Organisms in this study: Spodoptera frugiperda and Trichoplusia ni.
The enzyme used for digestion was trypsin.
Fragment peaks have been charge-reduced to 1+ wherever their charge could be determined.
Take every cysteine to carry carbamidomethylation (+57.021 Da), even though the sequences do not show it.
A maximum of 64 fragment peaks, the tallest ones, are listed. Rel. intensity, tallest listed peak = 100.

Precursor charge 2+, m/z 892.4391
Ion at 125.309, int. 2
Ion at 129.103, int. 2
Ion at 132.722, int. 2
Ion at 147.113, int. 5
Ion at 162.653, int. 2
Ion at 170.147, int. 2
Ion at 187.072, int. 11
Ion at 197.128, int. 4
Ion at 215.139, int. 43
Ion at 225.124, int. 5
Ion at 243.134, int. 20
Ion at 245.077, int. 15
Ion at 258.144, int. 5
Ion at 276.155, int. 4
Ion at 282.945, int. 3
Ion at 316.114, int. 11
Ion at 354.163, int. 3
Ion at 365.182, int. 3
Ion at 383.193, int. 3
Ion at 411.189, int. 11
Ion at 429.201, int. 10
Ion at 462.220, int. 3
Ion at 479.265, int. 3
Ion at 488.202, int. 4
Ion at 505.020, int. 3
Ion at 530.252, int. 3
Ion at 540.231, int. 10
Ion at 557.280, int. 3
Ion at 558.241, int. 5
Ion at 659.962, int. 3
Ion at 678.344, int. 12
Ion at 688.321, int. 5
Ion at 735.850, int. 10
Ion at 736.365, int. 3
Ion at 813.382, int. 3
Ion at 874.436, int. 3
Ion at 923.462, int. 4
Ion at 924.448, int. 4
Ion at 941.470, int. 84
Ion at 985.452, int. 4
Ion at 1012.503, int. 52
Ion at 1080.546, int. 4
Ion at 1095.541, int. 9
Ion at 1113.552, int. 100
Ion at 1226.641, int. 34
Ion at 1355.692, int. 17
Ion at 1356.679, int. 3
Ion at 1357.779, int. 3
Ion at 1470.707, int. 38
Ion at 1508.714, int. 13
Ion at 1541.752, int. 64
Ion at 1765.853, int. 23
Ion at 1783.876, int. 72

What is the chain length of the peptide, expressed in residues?
The peptide is 16 residues long.

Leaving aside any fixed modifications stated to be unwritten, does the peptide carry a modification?
No, nothing to report.

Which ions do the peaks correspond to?
147.113  y1 +K
276.155  y2 +E
462.220  y4 +GE
688.321  y6 +PE
941.470  y8 +PR
1012.503  y9 +A
1113.552  y10 +T
557.280  y10(2+)
1226.641  y11 +L
1355.692  y12 +E
678.344  y12(2+)
1470.707  y13 +D
735.850  y13(2+)
1541.752  y14 +A
243.134  b2 +EL
429.201  b4 +AD
558.241  b5 +E
1508.714  b14
129.103  y1-H2O
258.144  y2-H2O
923.462  y8-H2O
924.448  y8-NH3
1095.541  y10-H2O
225.124  b2-H2O
411.189  b4-H2O
540.231  b5-H2O
215.139  a2
1783.876  precursor
187.072  internal AD
245.077  internal DE
316.114  internal ADE

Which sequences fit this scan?
ELADELTAPRPEGEEK (99%)